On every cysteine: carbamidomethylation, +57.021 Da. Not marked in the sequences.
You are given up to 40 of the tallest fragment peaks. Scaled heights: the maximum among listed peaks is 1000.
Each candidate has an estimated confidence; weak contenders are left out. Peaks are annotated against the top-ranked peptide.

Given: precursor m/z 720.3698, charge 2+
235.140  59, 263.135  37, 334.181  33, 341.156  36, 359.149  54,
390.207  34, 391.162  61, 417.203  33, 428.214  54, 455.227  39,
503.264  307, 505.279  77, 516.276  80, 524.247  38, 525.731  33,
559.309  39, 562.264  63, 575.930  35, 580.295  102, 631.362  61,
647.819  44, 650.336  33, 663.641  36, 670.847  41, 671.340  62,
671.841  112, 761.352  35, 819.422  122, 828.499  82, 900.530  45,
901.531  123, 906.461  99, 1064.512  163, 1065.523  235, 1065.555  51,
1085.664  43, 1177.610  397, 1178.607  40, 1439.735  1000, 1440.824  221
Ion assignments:
- y4, 503.26
- y5, 631.36
- y7, 819.42
- y8, 906.46
- y10, 1064.51
- y11, 1177.61
- y12++, 670.85
- b2, 263.14
- y10-NH3++, 524.25
- y11-H2O++, 580.30
- b5-H2O, 516.28
- a2, 235.14
- precursor, 1439.74
- y11 13C, 1178.61
Interpretation: VYLGTSGMKPQMK (prob. 0.99)
Theoretical neutral mass: 1438.7312 Da | Precursor mass error: -4.3 ppm | Explained intensity: 60% | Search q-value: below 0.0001 | Neutral mass: 1438.725 Da | Peptide ends: one end was not made by the enzyme | Order not fixed by the main ion series: G4-T5, G7-M8, P10-K13

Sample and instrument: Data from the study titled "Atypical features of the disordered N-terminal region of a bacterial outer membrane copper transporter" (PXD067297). Organism of origin: Caulobacter vibrioides NA1000. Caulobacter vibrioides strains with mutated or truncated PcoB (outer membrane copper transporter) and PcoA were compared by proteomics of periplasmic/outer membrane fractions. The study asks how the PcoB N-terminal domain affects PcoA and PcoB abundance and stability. Conditions of this sample: strain: NA1000; medium: PYE. The digestion used trypsin. Acquisition was done on timsTOF Pro.